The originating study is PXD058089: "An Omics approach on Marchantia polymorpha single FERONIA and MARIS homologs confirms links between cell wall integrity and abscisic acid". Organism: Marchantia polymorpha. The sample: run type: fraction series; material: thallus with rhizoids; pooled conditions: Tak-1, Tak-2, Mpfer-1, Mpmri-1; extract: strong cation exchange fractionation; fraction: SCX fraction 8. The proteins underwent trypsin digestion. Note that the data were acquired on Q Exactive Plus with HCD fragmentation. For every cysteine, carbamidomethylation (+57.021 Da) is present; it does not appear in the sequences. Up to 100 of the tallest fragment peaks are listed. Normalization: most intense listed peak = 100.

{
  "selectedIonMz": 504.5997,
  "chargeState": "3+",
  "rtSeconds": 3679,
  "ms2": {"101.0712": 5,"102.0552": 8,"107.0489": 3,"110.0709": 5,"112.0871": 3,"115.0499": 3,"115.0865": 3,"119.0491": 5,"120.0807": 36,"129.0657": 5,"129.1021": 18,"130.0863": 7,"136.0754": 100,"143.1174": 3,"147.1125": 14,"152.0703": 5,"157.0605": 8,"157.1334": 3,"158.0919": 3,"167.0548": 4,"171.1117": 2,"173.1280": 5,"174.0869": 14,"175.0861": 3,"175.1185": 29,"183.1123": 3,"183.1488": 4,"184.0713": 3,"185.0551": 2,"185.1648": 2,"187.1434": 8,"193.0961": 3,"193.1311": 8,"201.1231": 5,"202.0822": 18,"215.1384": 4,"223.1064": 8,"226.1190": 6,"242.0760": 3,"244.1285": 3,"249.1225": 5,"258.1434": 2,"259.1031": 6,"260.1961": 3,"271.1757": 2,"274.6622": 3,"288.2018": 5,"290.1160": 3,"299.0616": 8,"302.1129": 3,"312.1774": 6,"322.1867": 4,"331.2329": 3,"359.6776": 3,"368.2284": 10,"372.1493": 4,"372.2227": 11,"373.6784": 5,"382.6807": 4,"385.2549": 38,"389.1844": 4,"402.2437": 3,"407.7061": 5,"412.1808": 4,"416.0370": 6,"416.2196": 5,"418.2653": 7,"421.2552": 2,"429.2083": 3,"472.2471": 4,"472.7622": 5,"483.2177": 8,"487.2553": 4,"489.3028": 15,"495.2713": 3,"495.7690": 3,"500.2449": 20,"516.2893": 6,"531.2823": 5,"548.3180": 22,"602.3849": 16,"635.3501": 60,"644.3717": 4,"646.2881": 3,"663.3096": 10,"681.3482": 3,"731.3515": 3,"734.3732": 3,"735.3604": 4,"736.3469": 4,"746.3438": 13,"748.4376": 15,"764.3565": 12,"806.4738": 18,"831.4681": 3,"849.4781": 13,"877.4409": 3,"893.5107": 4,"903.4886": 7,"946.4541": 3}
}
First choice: KDANAYTLSYPIR (very high)
Mods: none
Molecular formula: C68H106N18O21
Calculated mass: 1510.7780 Da
Intensity explained: 53%
Bond coverage: 10 of 12
Order not fixed by the main ion series: K1-D2, A3-N4
Fragment matches: immonium Y = 136.08, y5 = 635.35, y3 = 385.25, y1 = 175.12, y4 = 548.32, b5 = 500.24, y6 = 748.44, y7 = 849.48, b7-H2O = 746.34, b7 = 764.36, y3-NH3 = 368.23, b6 = 663.31, b5-NH3 = 483.22, int(TL-CO) = 187.14, y3²⁺ = 193.13, b2-H2O = 226.12, int(LS-CO) = 173.13, y2 = 288.20, int(LS) = 201.12, b7-H2O²⁺ = 373.68, a5 = 472.25, b7²⁺ = 382.68, int(DANA) = 372.15, int(TL) = 215.14, b4-NH3 = 412.18, b9-H2O = 946.45, b6-NH3 = 646.29, b4 = 429.21, b8 = 877.44, y1-NH3 = 158.09, b2 = 244.13, int(LS-H2O) = 183.11, y7-H2O = 831.47, y4²⁺ = 274.66, immonium R-NH3 = 112.09, y2-NH3 = 271.18
Likely co-fragmented peptide: NSGFLASAIK (2+, m/z 504.28): y1 = 147.11, b2 = 202.08, b3 = 259.10, y2 = 260.20, y3 = 331.23, y4 = 418.27, y5 = 489.30, y6 = 602.38, y8 = 806.47, y9 = 893.51